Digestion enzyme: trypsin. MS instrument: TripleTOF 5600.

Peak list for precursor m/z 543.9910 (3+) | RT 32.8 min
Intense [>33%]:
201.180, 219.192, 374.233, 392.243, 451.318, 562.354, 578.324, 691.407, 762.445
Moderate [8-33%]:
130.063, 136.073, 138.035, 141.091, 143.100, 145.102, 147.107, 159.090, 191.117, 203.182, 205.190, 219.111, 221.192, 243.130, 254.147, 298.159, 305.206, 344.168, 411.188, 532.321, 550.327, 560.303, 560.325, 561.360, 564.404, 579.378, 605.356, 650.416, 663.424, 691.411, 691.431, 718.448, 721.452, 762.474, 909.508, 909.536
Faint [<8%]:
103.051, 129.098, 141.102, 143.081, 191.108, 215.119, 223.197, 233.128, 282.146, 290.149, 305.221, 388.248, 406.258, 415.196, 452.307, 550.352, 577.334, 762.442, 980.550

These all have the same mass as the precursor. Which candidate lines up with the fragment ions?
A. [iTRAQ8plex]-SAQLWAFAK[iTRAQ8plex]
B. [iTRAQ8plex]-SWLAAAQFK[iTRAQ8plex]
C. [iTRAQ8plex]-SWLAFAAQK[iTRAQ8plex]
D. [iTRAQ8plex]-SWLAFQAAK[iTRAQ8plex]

[iTRAQ8plex]-SWLAFAAQK[iTRAQ8plex], listed as C. b and y ions matched in the spectrum: 2 for A, 5 for B, 10 for C and 7 for D.

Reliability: almost certain, 99%
Peaks accounted for:
451.32  y1
579.38  y2
650.42  y3
721.45  y4
392.24  b1
578.32  b2
691.41  b3
762.45  b4
909.51  b5
980.55  b6
562.35  y2-NH3
550.33  a2
143.08  internal AA
191.12  internal AF-CO
219.11  internal AF
290.15  internal AFA
159.09  immonium W